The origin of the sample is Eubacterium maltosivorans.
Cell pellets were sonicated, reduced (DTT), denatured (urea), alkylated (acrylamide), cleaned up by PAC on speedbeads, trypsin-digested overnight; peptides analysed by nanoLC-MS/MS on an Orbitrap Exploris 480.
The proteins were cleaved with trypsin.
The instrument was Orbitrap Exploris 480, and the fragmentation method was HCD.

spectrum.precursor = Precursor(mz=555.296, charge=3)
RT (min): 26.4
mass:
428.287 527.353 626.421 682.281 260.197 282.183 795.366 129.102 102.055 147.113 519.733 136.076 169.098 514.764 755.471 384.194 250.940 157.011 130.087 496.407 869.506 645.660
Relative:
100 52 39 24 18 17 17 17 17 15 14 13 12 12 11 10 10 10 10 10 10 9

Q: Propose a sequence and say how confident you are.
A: M[Oxidation]QDKYLNEVVPALK
How sure: 99%
Competing matches: none

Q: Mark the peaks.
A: 102.06 -> E immonium, 129.10 -> y1-H2O, 130.09 -> y1-NH3, 136.08 -> Y immonium, 147.11 -> y1, 169.10 -> int(PA), 260.20 -> y2, 282.18 -> int(PAL), 428.29 -> y4, 519.73 -> b8^2+, 527.35 -> y5, 626.42 -> y6, 682.28 -> b5, 755.47 -> y7, 795.37 -> b6, 869.51 -> y8

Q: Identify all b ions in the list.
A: b5, b6 and b8.

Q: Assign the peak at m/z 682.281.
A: It is b5 at m/z 682.281: the first 5 residues (MQDKY), charge 1+.

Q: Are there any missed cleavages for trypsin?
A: 1, located after K4.

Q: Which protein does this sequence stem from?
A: Large ribosomal subunit protein uL5 (rplE, A0A4P9C8B4), residues 4 to 17.